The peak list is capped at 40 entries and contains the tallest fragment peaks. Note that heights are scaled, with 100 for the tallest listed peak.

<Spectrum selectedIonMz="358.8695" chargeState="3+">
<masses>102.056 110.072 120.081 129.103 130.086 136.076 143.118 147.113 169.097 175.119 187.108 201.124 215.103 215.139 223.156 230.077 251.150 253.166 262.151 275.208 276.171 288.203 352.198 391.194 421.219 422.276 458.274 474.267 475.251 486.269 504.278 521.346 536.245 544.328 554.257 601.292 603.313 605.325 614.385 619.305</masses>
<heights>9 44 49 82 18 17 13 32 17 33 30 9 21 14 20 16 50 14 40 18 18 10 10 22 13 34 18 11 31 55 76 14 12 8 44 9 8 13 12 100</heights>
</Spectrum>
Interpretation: HLTSDVFKK (prob. 99%)
Modified residues: none
Formula: C49H79N13O14
Precursor mass error: -0.3 ppm
Intensity explained: 41%
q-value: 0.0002
Order not fixed by the main ion series: H1-L2, S4-D5
Assignments: H immonium 110.072; F immonium 120.081; y1-H2O 129.103; y1-NH3 130.086; y1 147.113; a2 223.156; b2 251.150; y2 275.208; b3 352.198; b4-H2O 421.219; y3 422.276; y4 521.346; b5-H2O 536.245; b5 554.257

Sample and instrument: The sample was sourced from Trypanosoma brucei. BioID streptavidin enrichment; short SDS-PAGE single band, reduction, alkylation, in-gel trypsin digest; nanoLC C18 108 min gradient on Q Exactive, positive mode, top-12 data-dependent HCD. Experimental condition: material: cells; time: bloodstream form. The proteins had been digested by trypsin. For these measurements the instrument was Q Exactive. Where isotope peaks gave a fragment's charge, it was converted to its singly charged m/z.